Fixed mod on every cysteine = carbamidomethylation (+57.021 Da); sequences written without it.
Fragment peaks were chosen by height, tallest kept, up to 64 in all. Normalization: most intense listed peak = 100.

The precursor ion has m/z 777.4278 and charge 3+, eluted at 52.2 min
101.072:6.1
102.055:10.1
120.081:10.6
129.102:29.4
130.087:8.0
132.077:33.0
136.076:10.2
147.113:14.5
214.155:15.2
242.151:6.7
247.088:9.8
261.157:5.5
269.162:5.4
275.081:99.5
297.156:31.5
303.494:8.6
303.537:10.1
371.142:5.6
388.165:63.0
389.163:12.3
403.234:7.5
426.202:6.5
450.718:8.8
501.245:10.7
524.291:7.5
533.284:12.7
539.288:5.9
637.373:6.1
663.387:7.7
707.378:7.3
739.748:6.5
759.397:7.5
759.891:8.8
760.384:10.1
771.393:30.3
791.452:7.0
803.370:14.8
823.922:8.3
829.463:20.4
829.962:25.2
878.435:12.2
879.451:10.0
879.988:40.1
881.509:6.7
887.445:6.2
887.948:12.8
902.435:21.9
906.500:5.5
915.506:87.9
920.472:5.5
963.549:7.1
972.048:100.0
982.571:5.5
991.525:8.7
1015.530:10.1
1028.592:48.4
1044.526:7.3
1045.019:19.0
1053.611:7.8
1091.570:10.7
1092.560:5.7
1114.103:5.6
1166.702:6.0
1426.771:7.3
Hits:
#1 NCIIATGSRPIELKPFPFGGR (90%)
PTMs: only the fixed ones
Elemental formula: C105H168N30O28S
Calculated mass: 2329.2365 Da
Explained intensity: 52%
Order taken from the database: N1-C2, G7-F16, P17-R21
Labelled peaks: 102.055: Imm-E, 120.081: Imm-F, 247.088: a2, 275.081: b2, 371.142: b3-17, 388.165: b3, 501.245: b4, 533.284: y5, 760.384: y7-17, 829.463: y15^2+, 829.962: y15^2+ M+1, 879.988: y16^2+, 906.500: y17-18^2+, 915.506: y17^2+, 972.048: y18^2+, 1028.592: y19^2+

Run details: Species of origin: Cohnella sp. Recorded for this sample: strain: 56 VKM B-36720; genome: JAZDQE000000000; material: culture supernatant (secretome); extract: in-gel tryptic digest. Cleavage enzyme: trypsin. The mass spectrometer used was Q Exactive HF, with HCD as the fragmentation method.